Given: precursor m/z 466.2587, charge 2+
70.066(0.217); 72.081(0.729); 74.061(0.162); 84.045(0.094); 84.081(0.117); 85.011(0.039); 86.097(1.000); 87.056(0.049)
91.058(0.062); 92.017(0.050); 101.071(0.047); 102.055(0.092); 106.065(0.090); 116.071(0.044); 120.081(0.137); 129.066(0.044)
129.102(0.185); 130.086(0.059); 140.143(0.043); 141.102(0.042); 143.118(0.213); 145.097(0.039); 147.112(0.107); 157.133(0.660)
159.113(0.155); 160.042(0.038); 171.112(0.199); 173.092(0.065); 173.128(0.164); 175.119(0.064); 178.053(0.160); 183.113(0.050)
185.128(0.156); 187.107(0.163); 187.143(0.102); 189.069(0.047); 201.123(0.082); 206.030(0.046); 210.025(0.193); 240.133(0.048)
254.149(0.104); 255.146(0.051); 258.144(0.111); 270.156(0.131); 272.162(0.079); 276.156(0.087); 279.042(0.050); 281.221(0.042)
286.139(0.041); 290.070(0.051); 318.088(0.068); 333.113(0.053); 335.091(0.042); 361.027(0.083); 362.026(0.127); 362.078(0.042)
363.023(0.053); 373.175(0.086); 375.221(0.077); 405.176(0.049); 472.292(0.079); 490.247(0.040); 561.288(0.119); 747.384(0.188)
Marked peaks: 147.112 (y1), 276.156 (y2), 375.221 (y3), 490.247 (y4), 561.288 (y5), 747.384 (y7), 185.128 (b2), 272.162 (b3), 129.102 (y1-H2O), 130.086 (y1-NH3), 258.144 (y2-H2O), 254.149 (b3-H2O), 157.133 (a2), 143.118 (internal-VA-CO), 159.113 (internal-SV-CO), 171.112 (internal-VA), 173.128 (internal-LS-CO), 183.113 (internal-LS-H2O), 187.107 (internal-SV), 201.123 (internal-LS), 286.139 (internal-VAD), 72.081 (V immonium), 84.045 (E-H2O immonium), 84.081 (K-NH3 immonium), 86.097 (L/I immonium), 102.055 (E immonium)
Best match: ALSVADVEK (confidence 0.99)
Formula: C40H70N10O15 | Error: +0.7 ppm | Backbone bonds with an ion: 7 of 8 | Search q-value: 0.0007 | Protein's organism: Mycolicibacterium smegmatis | Order not fixed by the main ion series: A1-L2

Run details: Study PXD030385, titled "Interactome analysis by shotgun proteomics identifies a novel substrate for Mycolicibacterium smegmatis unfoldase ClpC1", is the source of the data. Sample organism: Mycolicibacterium smegmatis MC2 155. Interactome of the ClpC1 unfoldase in Mycolicibacterium smegmatis was profiled by co-immunoprecipitation of FLAG-tagged ClpC1 constructs and LC-MS/MS. Constructs were wild type, a Walker B trap mutant, the N-terminal domain only and the core without the N-terminal domain, with an empty-vector control, in biological triplicates. The sample: strain: MC2155; treatment: anti-FLAG co-immunoprecipitation. Protein cleavage by trypsin. Measurements were performed with Q Exactive as the instrument.